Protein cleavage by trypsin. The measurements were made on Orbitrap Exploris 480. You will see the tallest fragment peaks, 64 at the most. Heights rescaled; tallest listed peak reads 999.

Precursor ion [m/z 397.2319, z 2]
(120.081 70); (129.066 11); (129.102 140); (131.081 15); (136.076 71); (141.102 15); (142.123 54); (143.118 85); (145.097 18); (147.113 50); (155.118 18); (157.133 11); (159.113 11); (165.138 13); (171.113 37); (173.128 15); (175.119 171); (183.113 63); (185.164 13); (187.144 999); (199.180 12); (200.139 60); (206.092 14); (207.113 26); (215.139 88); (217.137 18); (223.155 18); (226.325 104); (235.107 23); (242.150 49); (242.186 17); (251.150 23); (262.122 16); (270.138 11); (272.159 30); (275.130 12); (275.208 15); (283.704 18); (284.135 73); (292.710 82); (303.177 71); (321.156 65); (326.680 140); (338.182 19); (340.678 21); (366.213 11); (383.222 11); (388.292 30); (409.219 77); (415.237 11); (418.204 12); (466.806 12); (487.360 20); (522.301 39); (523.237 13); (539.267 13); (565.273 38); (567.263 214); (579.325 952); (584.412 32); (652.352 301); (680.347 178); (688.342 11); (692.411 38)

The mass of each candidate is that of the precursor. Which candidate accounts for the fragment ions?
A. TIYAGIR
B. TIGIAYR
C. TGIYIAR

B - TIGIAYR.

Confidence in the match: 0.99
Peak annotations: 136.076 [immonium Y], 143.118 [int(IG-CO)], 171.113 [int(IG)], 175.119 [y1], 187.144 [a2], 207.113 [int(AY-CO)], 215.139 [b2], 235.107 [int(AY)], 242.150 [int(GIA)], 272.159 [b3], 321.156 [y2-NH3], 338.182 [y2], 409.219 [y3], 522.301 [y4], 579.325 [y5], 692.411 [y6]